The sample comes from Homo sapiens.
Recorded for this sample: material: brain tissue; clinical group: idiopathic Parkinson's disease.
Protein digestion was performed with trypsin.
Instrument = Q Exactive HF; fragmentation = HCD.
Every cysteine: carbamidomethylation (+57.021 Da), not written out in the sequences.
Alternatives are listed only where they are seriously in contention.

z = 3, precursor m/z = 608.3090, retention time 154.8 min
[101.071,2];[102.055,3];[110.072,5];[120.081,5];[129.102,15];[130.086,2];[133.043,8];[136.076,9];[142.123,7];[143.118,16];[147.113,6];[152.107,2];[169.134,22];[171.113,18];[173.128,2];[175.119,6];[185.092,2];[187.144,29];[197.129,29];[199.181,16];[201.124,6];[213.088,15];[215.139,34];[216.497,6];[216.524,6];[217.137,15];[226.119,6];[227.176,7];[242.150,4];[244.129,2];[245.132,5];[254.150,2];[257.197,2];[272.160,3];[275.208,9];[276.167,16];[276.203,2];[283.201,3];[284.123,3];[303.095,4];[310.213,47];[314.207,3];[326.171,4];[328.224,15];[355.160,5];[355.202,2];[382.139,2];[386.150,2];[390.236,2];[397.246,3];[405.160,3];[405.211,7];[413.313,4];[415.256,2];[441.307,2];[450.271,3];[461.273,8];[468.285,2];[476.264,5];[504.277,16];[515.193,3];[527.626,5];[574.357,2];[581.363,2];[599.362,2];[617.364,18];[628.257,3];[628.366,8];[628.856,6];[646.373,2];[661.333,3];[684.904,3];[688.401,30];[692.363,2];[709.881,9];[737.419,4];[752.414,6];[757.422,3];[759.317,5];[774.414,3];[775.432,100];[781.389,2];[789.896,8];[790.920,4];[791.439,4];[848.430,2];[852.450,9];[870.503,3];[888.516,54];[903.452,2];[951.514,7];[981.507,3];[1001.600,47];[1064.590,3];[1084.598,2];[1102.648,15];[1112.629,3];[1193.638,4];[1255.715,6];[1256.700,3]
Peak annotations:
| m/z | ion |
|---|---|
| 147.113 | y1 |
| 275.208 | y2 |
| 390.236 | y3 |
| 461.273 | y4 |
| 574.357 | y5 |
| 737.419 | y6 |
| 852.450 | y7 |
| 951.514 | y8 |
| 476.264 | y8(2+) |
| 1064.590 | y9 |
| 1193.638 | y10 |
| 709.881 | y12(2+) |
| 789.896 | y13(2+) |
| 245.132 | b2 |
| 405.160 | b3 |
| 759.317 | b6 |
| 129.102 | y1-H2O |
| 130.086 | y1-NH3 |
| 257.197 | y2-H2O |
| 781.389 | y13-NH3(2+) |
| 217.137 | a2 |
| 101.071 | Q immonium |
| 102.055 | E immonium |
| 133.043 | C(cam) immonium |
| 136.076 | Y immonium |
ID: LMCPQEIVDYIADKK (0.90)
Calculated mass: 1821.9005 Da
Mass error: +2.6 ppm
Intensity explained: 17%
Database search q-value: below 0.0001
Protein match: Acyl carrier protein, mitochondrial (NDUFAB1, O14561)
Position in protein: 138-152
Protein's organism: Homo sapiens
Residues whose order the peaks leave open: L1-M2, P4-Q5
Likely also present: ITLLSALVETR, 2+, precursor 608.37. Ions: y1 175.119, b2 215.139, y2 276.167, b3 328.224, y3 405.211, b4 441.307, y4 504.277, y5 617.364, y6 688.401, y7 775.432, y8 888.516, y9 1001.600, y10 1102.648